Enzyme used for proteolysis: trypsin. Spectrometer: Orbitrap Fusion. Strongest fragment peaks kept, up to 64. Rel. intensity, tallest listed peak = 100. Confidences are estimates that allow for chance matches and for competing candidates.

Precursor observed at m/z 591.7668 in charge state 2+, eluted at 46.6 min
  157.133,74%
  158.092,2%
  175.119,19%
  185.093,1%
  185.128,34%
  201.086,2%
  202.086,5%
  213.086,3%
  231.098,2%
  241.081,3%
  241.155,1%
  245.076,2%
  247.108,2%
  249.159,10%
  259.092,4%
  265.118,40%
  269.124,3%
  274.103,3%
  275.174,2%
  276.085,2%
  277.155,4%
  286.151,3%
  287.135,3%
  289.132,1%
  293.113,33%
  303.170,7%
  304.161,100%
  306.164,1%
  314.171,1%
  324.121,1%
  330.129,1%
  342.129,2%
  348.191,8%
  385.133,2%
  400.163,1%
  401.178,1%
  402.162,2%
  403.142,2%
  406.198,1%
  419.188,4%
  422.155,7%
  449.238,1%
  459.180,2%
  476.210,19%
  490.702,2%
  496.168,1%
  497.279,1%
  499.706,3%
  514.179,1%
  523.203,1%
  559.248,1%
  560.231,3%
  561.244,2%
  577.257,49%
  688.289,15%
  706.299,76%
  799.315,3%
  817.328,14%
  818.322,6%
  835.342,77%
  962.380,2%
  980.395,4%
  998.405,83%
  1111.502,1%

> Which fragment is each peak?
  175.12 y1
  304.16 y2
  419.19 y3
  476.21 y4
  577.26 y5
  289.13 y5++
  706.30 y6
  835.34 y7
  998.41 y8
  499.71 y8++
  185.13 b2
  348.19 b3
  158.09 y1-NH3
  286.15 y2-H2O
  287.14 y2-NH3
  401.18 y3-H2O
  402.16 y3-NH3
  459.18 y4-NH3
  559.25 y5-H2O
  560.23 y5-NH3
  688.29 y6-H2O
  817.33 y7-H2O
  818.32 y7-NH3
  980.40 y8-H2O
  490.70 y8-H2O++
  157.13 a2
  213.09 int ET-H2O
  231.10 int ET
  241.08 int EE-H2O
  245.08 int DE
  249.16 int LY-CO
  259.09 int EE
  265.12 int YE-CO
  274.10 int TGD
  277.16 int LY
  293.11 int YE
  403.14 int ETGD
  406.20 int LYE
  422.16 int YEE
  523.20 int YEET

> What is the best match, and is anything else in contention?
ALYEETGDER
Assignment confidence: 0.99

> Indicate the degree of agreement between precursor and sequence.
Calc. m/z 591.7673, error -0.8 ppm.

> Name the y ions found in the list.
y1, y2, y3, y4, y5, y6, y7 and y8.

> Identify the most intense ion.
What appears at m/z 304.161 is y2, namely the last 2 residues (ER), charge 1+.

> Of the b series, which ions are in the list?
b2 and b3.